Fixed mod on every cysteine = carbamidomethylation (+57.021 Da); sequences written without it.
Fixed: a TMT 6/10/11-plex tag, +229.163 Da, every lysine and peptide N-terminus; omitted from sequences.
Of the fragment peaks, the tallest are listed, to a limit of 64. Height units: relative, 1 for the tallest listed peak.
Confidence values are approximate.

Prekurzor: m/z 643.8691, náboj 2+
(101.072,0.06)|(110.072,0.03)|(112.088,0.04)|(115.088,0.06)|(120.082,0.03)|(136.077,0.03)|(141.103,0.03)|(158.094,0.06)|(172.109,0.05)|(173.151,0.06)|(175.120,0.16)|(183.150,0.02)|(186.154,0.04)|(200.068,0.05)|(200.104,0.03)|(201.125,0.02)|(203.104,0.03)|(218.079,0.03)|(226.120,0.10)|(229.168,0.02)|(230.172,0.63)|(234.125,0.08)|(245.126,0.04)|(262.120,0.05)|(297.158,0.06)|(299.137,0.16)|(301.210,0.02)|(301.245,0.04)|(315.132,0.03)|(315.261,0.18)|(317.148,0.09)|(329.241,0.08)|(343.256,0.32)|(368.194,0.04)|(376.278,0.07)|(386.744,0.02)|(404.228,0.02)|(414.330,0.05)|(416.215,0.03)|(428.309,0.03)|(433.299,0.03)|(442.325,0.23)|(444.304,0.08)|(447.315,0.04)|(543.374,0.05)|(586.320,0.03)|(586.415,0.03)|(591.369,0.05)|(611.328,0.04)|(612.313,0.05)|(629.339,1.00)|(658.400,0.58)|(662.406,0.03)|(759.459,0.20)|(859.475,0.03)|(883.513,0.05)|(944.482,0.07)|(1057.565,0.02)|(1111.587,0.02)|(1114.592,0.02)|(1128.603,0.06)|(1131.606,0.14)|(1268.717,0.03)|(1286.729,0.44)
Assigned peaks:
y1 +R	175.120
y4 +AAS	404.228
y6 +PQ	629.339
y9 +TVD	944.482
b1 +I	343.256
b2 +T	444.304
b3 +V	543.374
b4 +D	658.400
b6 +PQ	883.513
y1-17	158.094
y2-17	245.126
y6-18	611.328
y6-17	612.313
a1	315.261
prec	1286.729
internal QA-28	172.109
internal QA	200.104
internal TV	201.125
internal PQ	226.120
internal PQA	297.158
internal PQAA	368.194
Imm-Q	101.072
Imm-R-17	112.088
cleaved tag	230.172
Match: ITVDPQAASR
Estimated confidence: 99%
Also possible: none
Calculated mass: 1285.7193 Da; Mass error: +3.4 ppm; Intensity explained: 66%; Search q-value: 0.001; Precursor neutral mass: 1285.724 Da; Residues whose order the peaks leave open: P5-Q6, A7-S9

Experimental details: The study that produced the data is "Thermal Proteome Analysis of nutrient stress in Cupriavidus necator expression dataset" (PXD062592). The biological material was derived from Cupriavidus necator H16. Conditions of this sample: strain: H16; material: cells. The enzyme used for digestion was trypsin. The mass spectrometer was Q Exactive. These are deconvoluted peaks, so an ion of higher charge, the precursor included, can appear at its 1+ m/z.